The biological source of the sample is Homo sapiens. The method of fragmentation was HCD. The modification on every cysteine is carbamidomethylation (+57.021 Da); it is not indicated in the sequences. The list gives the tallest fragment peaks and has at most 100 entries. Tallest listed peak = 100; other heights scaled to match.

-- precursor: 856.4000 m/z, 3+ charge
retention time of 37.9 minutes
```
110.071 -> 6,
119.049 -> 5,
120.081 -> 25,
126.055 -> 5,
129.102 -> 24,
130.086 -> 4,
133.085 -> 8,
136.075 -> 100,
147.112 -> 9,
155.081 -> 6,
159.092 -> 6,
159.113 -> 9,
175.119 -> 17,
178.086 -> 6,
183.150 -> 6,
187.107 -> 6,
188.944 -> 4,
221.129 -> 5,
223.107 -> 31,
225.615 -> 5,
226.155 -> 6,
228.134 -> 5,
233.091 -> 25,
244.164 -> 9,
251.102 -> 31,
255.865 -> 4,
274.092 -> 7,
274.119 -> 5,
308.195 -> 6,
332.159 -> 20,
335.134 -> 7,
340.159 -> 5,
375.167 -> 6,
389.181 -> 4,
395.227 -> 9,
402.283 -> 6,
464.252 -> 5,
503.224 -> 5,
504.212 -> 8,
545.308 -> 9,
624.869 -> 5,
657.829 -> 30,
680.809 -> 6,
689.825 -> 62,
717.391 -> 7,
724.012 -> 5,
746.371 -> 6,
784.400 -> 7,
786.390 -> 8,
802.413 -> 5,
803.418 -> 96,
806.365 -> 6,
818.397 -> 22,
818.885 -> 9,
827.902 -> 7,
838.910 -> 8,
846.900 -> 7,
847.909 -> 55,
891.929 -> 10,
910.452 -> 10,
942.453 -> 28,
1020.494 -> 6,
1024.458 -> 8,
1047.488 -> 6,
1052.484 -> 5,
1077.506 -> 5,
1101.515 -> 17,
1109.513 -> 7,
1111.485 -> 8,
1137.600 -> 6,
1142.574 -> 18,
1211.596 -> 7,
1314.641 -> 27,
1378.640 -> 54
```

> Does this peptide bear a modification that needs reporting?
Yes (oxidation on M16).

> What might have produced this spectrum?
* YSVNGYTFGSLPGLSM(ox)CAEDRVK (confidence 99%)

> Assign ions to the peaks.
- Y immonium, 136.075
- y12++, 689.825
- y12, 1378.640
- b2, 251.102
- a2, 223.107
- y12-CH4SO++, 657.829
- y17++, 942.453
- y12-CH4SO, 1314.641
- b2-H2O, 233.091
- F immonium, 120.081
- y1-H2O, 129.102
- y15++, 818.397
- b3-H2O, 332.159
- y16++, 891.929
- y17-CH4SO++, 910.452
- y1, 147.112
- int(SV-CO), 159.113
- y15-CH4SO++, 786.390
- y8, 1024.458
- y9, 1111.485
- b5-NH3, 504.212
- y6, 717.391
- int(NGY), 335.134
- y20++, 1109.513
- y9-CH4SO, 1047.488
- int(PG), 155.081
- y3, 402.283
- y13++, 746.371
- y12-H2O++, 680.809
- int(SV), 187.107
- y19-CH4SO++, 1020.494
- y19++, 1052.484
- b5-H2O, 503.224
- y1-NH3, 130.086

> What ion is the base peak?
What appears at m/z 136.075 is Y immonium, namely the immonium ion of tyrosine.

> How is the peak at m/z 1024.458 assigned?
You are looking at y8 at m/z 1024.458, which corresponds to the last 8 residues (MCAEDRVK), charge 1+.

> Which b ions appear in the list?
b2.